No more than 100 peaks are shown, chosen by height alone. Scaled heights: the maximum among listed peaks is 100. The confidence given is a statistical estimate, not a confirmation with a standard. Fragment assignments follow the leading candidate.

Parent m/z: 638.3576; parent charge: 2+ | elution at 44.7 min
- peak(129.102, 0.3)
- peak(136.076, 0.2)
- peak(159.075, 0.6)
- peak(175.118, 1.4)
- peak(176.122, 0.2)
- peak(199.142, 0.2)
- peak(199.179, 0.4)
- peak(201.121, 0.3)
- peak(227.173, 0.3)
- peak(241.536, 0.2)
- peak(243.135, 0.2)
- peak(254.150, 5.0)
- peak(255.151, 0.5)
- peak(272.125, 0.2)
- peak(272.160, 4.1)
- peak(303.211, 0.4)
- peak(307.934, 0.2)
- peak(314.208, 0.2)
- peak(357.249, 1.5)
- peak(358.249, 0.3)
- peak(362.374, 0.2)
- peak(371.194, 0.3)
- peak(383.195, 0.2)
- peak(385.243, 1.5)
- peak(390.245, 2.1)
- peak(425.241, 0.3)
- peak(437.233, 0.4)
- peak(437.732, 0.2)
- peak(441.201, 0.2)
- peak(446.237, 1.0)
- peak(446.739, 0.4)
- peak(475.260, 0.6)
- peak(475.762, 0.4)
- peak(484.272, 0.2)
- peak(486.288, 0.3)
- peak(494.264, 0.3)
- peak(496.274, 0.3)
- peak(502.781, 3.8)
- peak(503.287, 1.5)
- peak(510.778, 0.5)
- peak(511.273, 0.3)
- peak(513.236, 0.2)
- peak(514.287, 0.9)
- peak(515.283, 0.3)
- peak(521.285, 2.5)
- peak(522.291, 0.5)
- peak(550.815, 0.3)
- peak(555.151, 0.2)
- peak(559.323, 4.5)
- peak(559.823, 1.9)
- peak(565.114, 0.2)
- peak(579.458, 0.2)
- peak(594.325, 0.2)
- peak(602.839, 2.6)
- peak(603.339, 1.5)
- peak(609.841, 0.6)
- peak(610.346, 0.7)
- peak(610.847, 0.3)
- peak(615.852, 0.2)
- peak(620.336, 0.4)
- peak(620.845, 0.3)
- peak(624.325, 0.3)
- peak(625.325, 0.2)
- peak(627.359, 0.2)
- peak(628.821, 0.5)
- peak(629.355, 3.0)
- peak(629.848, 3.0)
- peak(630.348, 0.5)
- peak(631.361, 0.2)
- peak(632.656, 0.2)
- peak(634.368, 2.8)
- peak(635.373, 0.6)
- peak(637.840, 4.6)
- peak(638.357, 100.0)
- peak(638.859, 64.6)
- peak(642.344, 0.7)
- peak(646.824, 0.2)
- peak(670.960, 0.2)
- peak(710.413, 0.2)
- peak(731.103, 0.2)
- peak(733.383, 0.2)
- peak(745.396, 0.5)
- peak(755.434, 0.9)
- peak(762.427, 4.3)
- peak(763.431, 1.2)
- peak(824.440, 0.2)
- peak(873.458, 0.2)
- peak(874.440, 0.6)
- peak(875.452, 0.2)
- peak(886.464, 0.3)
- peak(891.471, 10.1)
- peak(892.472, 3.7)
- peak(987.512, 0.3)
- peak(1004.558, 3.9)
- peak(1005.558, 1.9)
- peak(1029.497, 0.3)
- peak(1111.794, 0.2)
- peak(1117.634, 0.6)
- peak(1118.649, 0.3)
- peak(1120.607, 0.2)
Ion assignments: precursor^2 638.357; precursor^2+i 638.859; y7 891.471; b3-H2O 254.150; y9^2 559.323; y6 762.427; b3 272.160; y8 1004.558; y8^2 502.781; y7+i 892.472; precursor-H2O^2 629.355; precursor-NH3^2 629.848; y5 634.368; y10^2 602.839; y4 521.285; y3 390.245; y8+i 1005.558; y9^2+i 559.823; a4 357.249; y10^2+i 603.339; b4 385.243; y8^2+i 503.287; y1 175.118; y6+i 763.431; y7^2 446.237; b5 514.287; b7 755.434; b6 642.344; b2 159.075; y9 1117.634; y7-NH3 874.440; y5+i 635.373; precursor-NH3^2+i 630.348; b3-H2O+i 255.151; y6-NH3 745.396; y4+i 522.291; int LI-CO 199.179; y7-H2O^2 437.233; y7^2+i 446.739; y2 303.211; b8 886.464; a5 486.288; int IEQ 371.194; int SL 201.121; a4+i 358.249; y9-NH3^2 550.815; int LI 227.173; b5-H2O 496.274; y8-NH3^2 494.264; y7-H2O 873.458; int SLI 314.208; y7-H2O^2+i 437.732; int IE 243.135; int LIEQ 484.272; y10-NH3^2 594.325; y1+i 176.122
Call: ASLIEQLMSKR [very strong, 99%]
Error: -0.8 ppm
Share of listed intensity explained: 94%
Precursor neutral mass: 1274.701 Da

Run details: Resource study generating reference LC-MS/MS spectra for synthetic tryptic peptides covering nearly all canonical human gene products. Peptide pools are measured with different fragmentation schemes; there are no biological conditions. Precursors were fragmented using HCD. The sample consists of synthetic peptides.